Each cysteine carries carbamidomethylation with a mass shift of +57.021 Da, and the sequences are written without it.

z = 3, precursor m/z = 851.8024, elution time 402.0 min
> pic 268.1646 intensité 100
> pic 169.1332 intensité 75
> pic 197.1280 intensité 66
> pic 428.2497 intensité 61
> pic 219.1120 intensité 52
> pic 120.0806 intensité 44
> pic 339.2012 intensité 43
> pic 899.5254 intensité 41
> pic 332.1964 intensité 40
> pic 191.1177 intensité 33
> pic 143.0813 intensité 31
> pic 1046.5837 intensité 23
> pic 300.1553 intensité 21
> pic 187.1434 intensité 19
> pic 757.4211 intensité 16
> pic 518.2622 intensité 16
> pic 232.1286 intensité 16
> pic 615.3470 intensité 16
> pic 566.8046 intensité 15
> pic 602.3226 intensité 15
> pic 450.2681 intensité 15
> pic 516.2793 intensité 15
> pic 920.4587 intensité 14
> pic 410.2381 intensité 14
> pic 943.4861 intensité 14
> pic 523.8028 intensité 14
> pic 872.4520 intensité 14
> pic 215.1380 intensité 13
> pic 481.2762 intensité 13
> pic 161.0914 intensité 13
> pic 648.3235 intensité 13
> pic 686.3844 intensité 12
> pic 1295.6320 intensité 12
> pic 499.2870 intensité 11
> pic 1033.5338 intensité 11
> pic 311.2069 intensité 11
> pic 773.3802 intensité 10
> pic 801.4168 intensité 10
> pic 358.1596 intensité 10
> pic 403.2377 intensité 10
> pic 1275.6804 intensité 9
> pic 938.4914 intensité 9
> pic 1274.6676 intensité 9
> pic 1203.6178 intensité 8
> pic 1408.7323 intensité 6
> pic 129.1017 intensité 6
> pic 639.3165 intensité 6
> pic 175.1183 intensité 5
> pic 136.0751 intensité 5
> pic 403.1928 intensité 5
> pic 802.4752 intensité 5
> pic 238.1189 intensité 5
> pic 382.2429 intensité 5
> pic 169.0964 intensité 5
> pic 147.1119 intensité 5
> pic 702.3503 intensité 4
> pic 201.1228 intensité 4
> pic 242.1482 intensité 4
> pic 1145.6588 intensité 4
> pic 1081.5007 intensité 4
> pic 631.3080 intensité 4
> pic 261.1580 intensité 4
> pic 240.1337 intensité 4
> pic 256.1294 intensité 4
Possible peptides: {"TLTAVHDSILEDLVFPSEIIGKR": "strong"}
Mods: none
Elemental formula: C115H189N29O36
Calculated monoisotopic mass: 2552.3850 Da
Explained intensity: 27%
Bonds covered: 8 of 22
Observed mass: 2552.385 Da
Stretches of unproven order: T1-L2, T3-I9, L10-D12, S17-K22
Marked peaks: immonium F (120.08); y1 (175.12); a2 (187.14); b2-H2O (197.13); b2 (215.14); internal-LED (358.16); y8++ (450.27); y9++ (523.80); b12-H2O++ (639.32); b12++ (648.32); y7 (802.48); y8 (899.53); b9 (938.49); y9 (1046.58); y10 (1145.66); b12 (1295.63); b13 (1408.73)

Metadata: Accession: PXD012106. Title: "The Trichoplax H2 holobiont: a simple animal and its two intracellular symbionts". Sample organism: Trichoplax sp. H2. Recorded for this sample: material: whole animals. Cleaved with trypsin. Instrument and fragmentation method: Q Exactive, HCD.